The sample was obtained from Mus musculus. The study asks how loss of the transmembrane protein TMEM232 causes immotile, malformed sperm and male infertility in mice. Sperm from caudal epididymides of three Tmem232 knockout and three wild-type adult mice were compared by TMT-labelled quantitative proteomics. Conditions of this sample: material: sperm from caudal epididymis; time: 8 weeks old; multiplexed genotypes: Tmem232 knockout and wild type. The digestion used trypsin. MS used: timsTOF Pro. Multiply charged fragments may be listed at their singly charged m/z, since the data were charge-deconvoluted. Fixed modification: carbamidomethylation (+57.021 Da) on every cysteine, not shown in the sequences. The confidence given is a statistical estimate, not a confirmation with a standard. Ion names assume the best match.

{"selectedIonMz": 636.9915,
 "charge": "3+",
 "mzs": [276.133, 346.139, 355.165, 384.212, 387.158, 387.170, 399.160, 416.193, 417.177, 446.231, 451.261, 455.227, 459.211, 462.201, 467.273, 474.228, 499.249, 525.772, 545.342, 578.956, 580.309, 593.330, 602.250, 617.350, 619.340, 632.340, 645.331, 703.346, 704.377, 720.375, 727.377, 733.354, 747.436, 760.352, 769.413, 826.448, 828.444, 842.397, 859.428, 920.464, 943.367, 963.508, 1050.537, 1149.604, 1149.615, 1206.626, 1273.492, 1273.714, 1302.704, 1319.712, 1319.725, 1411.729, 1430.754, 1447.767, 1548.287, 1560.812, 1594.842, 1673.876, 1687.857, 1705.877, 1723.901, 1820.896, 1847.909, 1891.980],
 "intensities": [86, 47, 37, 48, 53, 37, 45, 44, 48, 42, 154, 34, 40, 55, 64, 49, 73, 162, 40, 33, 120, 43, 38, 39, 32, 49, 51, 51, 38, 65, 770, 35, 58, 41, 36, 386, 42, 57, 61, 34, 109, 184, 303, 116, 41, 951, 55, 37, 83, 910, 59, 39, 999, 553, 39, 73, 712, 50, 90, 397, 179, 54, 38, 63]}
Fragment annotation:
451.261	y3 +YIR
580.309	y4 +E
727.377	y5 +F
826.448	y6 +V
963.508	y7 +H
1050.537	y8 +S
525.772	y8 2+
1149.604	y9 +V
1206.626	y10 +G
1319.712	y11 +L
1447.767	y12 +Q
1594.842	y13 +F
462.201	b4
703.346	b6 +QL
859.428	b8 +GV
1430.754	y12-NH3
1705.877	y14-NH3
1820.896	y15-NH3
842.397	b8-NH3
276.133	internal-QF
Best match: ADQFQLGVSHVFEYIR (very high)
Modifications: none
Elemental formula: C88H129N23O25
Monoisotopic mass: 1907.9530 Da
Precursor mass error: -0.2 ppm
Explained intensity: 76%
Bonds covered: 11 of 15
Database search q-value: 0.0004
Protein match: Ras suppressor protein 1 (Rsu1, Q01730)
Residues: 223-238
Order not shown by the fragments: A1-Q3, Y14-R16